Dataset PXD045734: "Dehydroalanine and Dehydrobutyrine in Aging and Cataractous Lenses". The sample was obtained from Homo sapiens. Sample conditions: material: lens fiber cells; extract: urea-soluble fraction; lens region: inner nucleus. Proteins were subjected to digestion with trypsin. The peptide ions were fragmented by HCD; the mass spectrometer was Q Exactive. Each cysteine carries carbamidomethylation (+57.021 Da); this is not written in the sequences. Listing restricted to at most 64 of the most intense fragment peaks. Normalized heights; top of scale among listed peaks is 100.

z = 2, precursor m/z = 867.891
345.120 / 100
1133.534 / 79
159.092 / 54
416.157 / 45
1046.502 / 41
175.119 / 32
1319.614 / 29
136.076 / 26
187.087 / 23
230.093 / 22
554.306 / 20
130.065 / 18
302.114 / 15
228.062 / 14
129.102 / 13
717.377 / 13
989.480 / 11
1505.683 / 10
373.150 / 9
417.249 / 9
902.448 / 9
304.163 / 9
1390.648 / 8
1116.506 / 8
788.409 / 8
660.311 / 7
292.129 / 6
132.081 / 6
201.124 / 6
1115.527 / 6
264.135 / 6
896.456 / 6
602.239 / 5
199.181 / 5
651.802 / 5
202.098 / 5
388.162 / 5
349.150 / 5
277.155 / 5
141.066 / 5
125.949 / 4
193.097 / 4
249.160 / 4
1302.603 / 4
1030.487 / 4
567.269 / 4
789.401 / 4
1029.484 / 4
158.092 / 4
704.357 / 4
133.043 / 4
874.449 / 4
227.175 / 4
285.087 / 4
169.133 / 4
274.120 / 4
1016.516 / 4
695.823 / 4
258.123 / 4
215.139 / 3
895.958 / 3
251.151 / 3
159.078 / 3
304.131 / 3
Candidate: [Carbamyl]-WDAWSGSNAYHIER
Conf.: highly likely
Mods: carbamylation on the N-terminus | Elemental formula: C77H103N23O24 | Monoisotopic mass: 1733.7546 Da | Bonds covered: 13 of 13 | Protein match: Beta-crystallin A3 (CRYBA1, P05813) | Residues: 96-109 | Neutral mass: 1733.767 Da
Assignments:
- b2, 345.120
- y10, 1133.534
- imm W, 159.092
- b3, 416.157
- y9, 1046.502
- y1, 175.119
- y11, 1319.614
- imm Y, 136.076
- b1, 230.093
- y4, 554.306
- y5, 717.377
- y8, 989.480
- y13, 1505.683
- internal DAW, 373.150
- y3, 417.249
- y7, 902.448
- y2, 304.163
- y12, 1390.648
- y10-NH3, 1116.506
- y6, 788.409
- y11++, 660.311
- y10-H2O, 1115.527
- b4, 602.239
- y11-NH3++, 651.802
- a1, 202.098
- a3, 388.162
- internal NAY, 349.150
- y11-NH3, 1302.603
- y9-NH3 isotope, 1030.487
- y10++, 567.269
- y9-NH3, 1029.484
- y1-NH3, 158.092
- internal WS, 274.120
- y12++, 695.823
- internal AW, 258.123
- internal HI, 251.151